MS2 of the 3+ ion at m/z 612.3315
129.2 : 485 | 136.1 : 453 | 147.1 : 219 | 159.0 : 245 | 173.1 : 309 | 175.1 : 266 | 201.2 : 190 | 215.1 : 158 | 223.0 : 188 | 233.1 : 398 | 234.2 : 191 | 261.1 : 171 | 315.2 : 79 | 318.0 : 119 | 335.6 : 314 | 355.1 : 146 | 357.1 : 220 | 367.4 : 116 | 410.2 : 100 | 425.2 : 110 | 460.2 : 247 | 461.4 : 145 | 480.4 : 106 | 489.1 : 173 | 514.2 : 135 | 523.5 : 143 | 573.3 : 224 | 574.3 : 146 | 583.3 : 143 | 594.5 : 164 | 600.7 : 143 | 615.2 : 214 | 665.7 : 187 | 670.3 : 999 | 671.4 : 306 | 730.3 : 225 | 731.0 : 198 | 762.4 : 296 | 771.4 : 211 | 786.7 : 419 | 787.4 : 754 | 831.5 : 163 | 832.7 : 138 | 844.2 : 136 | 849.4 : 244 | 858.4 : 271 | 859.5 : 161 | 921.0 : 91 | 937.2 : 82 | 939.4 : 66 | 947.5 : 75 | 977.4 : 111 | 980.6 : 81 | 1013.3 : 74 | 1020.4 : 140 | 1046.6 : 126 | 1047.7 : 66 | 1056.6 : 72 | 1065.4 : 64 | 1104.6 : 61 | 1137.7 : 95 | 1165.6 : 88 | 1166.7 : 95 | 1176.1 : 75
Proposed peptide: LRPFTFSQSTPIGLDR
Probability correct: 99%
Precursor mass error: -0.6 ppm
Share of listed intensity explained: 38%
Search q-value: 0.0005
Source protein: Spermatogenesis-associated protein 13 (Spata13, Q5DU57)
Residues whose order the peaks leave open: L1-P3, G13-D15
Interpreted peaks:
129.2 : 485 "?" | 136.1 : 453 "?" | 147.1 : 219 "?" | 159.0 : 245 "?" | 173.1 : 309 "?" | 175.1 : 266 "y1" | 201.2 : 190 "?" | 215.1 : 158 "?" | 223.0 : 188 "?" | 233.1 : 398 "?" | 234.2 : 191 "?" | 261.1 : 171 "?" | 315.2 : 79 "?" | 318.0 : 119 "?" | 335.6 : 314 "y6++" | 355.1 : 146 "?" | 357.1 : 220 "?" | 367.4 : 116 "b3" | 410.2 : 100 "?" | 425.2 : 110 "b7++" | 460.2 : 247 "y4" | 461.4 : 145 "?" | 480.4 : 106 "b8-H2O++" | 489.1 : 173 "b8++" | 514.2 : 135 "b4" | 523.5 : 143 "?" | 573.3 : 224 "y5" | 574.3 : 146 "?" | 583.3 : 143 "b10++" | 594.5 : 164 "?" | 600.7 : 143 "?" | 615.2 : 214 "b5" | 665.7 : 187 "?" | 670.3 : 999 "y6" | 671.4 : 306 "y6 M+1" | 730.3 : 225 "?" | 731.0 : 198 "?" | 762.4 : 296 "b6" | 771.4 : 211 "y7" | 786.7 : 419 "?" | 787.4 : 754 "?" | 831.5 : 163 "?" | 832.7 : 138 "?" | 844.2 : 136 "?" | 849.4 : 244 "b7" | 858.4 : 271 "y8" | 859.5 : 161 "y8 M+1" | 921.0 : 91 "?" | 937.2 : 82 "?" | 939.4 : 66 "?" | 947.5 : 75 "?" | 977.4 : 111 "b8" | 980.6 : 81 "?" | 1013.3 : 74 "?" | 1020.4 : 140 "?" | 1046.6 : 126 "?" | 1047.7 : 66 "?" | 1056.6 : 72 "y10-NH3" | 1065.4 : 64 "?" | 1104.6 : 61 "?" | 1137.7 : 95 "?" | 1165.6 : 88 "b10" | 1166.7 : 95 "?" | 1176.1 : 75 "?"

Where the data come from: Sample species: Mus musculus. Sample conditions: strain: Swiss; material: brain synaptic membrane fraction; time: postnatal day 15; extract: co-immunoprecipitation, on-bead tryptic digest. The proteins had been digested by trypsin. Spectra were acquired by HCD fragmentation; the instrument was Orbitrap Fusion. Low-resolution MS/MS; allow 0.5 m/z on fragment masses.